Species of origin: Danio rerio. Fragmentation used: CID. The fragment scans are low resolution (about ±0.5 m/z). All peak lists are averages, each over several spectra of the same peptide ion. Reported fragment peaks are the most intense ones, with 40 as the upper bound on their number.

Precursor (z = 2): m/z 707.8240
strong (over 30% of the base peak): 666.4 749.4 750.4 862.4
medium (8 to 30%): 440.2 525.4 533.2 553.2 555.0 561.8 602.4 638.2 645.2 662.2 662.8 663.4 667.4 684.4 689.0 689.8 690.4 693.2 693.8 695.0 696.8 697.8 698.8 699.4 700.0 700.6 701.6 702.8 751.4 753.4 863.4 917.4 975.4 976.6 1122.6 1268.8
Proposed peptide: YEM(ox)ILSEDDGVK (almost certain)
Modified residues: oxidation on M3; Molecular formula: C60H95N13O24S; Monoisotopic mass: 1413.6334 Da; Matched intensity: 63%; Bond coverage: 6 of 11; Order not shown by the fragments: Y1-E2, D8-K12
Peak identities: [(440.2, "b3"), (525.4, "a4"), (533.2, "y5"), (553.2, "b4"), (561.8, "y10++"), (638.2, "a5"), (645.2, "y6-NH3"), (662.2, "y6"), (666.4, "b5"), (667.4, "b5 13C"), (698.8, "precursor-H2O++"), (749.4, "y7"), (750.4, "y7 13C"), (753.4, "b6"), (862.4, "y8"), (863.4, "y8 13C"), (975.4, "y9"), (976.6, "y9 13C"), (1122.6, "y10")]